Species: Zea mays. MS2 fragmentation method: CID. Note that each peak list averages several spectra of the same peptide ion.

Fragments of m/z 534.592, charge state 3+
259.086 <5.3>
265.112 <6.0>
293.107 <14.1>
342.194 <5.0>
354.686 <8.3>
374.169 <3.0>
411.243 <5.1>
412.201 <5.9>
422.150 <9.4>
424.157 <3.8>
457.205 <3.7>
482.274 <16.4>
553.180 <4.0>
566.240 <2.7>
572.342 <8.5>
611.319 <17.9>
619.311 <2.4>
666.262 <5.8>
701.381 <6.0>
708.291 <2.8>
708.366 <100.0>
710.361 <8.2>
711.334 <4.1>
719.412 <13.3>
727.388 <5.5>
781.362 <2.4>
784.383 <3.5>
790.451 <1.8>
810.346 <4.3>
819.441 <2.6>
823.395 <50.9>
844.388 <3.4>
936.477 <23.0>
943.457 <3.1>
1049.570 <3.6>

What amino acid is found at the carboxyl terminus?
Arginine, i.e. R.

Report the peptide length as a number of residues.
It contains 13 residues.

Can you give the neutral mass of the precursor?
It comes to 1600.754 Da, via (m/z − 1.00728) × 3.

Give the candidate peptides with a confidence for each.
YEEMLIDPEAHVR
Reliability: 99%

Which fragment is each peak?
708.37: y6
823.40: y7
936.48: y8
611.32: y5
482.27: y4
293.11: b2
422.15: b3
354.69: y6++
265.11: a2
412.20: y7++
666.26: b5
259.09: internal EE
411.24: y3
342.19: internal LID
711.33: y12-NH3++
553.18: b4
1049.57: y9
374.17: internal EML

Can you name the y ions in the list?
y3, y4, y5, y6, y7, y8 and y9.

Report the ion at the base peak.
m/z: 708.366 | Ion: y6 | Description: the last 6 residues (PEAHVR), charge 1+